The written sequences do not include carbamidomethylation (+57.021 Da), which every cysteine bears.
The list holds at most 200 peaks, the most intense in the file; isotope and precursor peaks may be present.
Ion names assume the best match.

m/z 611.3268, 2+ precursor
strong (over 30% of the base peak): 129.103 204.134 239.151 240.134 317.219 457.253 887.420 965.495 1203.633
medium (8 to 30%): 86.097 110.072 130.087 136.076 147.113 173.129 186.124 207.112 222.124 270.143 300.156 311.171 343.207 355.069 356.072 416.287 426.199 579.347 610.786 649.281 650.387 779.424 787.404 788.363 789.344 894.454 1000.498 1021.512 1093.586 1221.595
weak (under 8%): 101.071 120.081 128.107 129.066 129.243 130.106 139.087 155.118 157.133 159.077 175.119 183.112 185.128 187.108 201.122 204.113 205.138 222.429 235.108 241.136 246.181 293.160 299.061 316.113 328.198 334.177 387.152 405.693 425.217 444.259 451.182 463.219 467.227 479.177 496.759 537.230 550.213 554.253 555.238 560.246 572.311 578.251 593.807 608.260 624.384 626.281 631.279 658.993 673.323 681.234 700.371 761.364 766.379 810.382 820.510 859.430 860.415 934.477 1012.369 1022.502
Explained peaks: 147.11 is y1 +K, 204.13 is y2 +G, 317.22 is y3 +I, 416.29 is y4 +V, 579.35 is y5 +Y, 650.39 is y6 +A, 779.42 is y7 +E, 894.45 is y8 +D, 965.50 is y9 +A, 1093.59 is y10 +K, 328.20 is b3 +QKA, 129.10 is y1-H2O, 130.09 is y1-NH3, 186.12 is y2-H2O, 187.11 is y2-NH3, 239.15 is b2-H2O, 240.13 is b2-NH3, 311.17 is b3-NH3, 425.22 is b4-H2O, 426.20 is b4-NH3, 554.25 is b5-H2O, 555.24 is b5-NH3, 626.28 is b6-NH3, 788.36 is b7-H2O, 789.34 is b7-NH3, 887.42 is b8-H2O, 101.07 is a1, 207.11 is int(AY-CO), 235.11 is int(AY), 316.11 is int(ADE), 334.18 is int(AYV), 387.15 is int(ADEA), 463.22 is int(EAYV), 479.18 is int(DEAY), 86.10 is imm L/I, 136.08 is imm Y, 130.11 is y1-H2O isotope, 205.14 is y2 isotope, 241.14 is b2-NH3 isotope
Putative peptide: QKADEAYVIGK
ID confidence: near certain
Mods: none
Precursor error: -0.9 ppm
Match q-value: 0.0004
Measured neutral mass: 1220.639 Da
Order not shown by the fragments: none

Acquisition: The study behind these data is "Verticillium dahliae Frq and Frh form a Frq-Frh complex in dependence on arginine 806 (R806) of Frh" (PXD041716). The sample derives from Verticillium dahliae JR2. Conditions of this sample: strain: JR2; material: mycelium; medium: simulated xylem medium; time: 2 days; extract: GFP pull-down eluate. The digestion used trypsin. Instrument | Q Exactive HF. Note that fragments of known charge are reported as if singly charged.